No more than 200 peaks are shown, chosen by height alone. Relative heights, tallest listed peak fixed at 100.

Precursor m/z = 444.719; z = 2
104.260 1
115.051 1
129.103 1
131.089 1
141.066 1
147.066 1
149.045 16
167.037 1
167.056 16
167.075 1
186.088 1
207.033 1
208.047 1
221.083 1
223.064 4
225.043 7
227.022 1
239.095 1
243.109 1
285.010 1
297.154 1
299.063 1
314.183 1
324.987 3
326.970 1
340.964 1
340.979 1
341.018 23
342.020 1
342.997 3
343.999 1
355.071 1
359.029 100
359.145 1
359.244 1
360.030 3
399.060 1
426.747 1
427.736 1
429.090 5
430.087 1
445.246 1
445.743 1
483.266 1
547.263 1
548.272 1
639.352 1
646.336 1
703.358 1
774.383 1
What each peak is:
y5	547.263
y6	646.336
y7	703.358
y8	774.383
b2	115.051
b3	186.088
b4	243.109
y5-CH4SO	483.266
y7-CH4SO	639.352
Top hit: GGAGVGSM(ox)TK(+8)
Assignment confidence: tentative, 50%

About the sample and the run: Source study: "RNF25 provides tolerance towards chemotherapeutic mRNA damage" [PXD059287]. The sample under study is from Homo sapiens. Sample conditions: strain: HAP1; material: cells; dose: 5 µM; time: 4 hours; extract: diGly (ubiquitin remnant) peptide enrichment. Peptides were produced with trypsin as the protease. These are HCD spectra acquired on Q Exactive Plus.